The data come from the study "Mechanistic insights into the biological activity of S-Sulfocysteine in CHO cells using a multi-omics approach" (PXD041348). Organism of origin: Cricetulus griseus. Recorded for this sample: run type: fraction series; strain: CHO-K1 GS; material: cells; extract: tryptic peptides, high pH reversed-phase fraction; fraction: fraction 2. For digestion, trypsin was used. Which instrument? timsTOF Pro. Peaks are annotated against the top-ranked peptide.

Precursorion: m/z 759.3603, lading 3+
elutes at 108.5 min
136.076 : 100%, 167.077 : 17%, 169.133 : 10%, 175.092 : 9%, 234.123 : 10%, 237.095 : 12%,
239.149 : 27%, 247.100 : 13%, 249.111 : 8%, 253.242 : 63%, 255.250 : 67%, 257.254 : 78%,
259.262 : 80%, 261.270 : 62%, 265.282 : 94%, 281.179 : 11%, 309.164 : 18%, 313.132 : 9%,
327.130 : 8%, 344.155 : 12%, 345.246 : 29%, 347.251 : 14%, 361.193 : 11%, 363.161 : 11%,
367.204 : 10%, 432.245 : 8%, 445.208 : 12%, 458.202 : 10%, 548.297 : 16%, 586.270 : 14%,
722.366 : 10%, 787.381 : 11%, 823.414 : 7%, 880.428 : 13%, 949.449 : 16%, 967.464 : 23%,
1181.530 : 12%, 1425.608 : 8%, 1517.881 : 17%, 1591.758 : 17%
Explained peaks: 247.100 y2 +NN; 344.155 y3 +P; 458.202 y4 +N; 548.297 b2 +[TMTpro]-QD; 722.366 b4 +SS; 823.414 b5 +T; 880.428 b6 +G; 967.464 b7 +S; 1591.758 b12; 327.130 y3-17; 949.449 b7-18; 136.076 imm(Y)
Assignment: [TMTpro]-QDSSTGSYSINFVQNPNN (very strong)
Modifications: a TMTpro tag on the N-terminus | Share of listed intensity explained: 25% | Bond coverage: 9 of 17 | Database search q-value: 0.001 | Observed mass: 2275.059 Da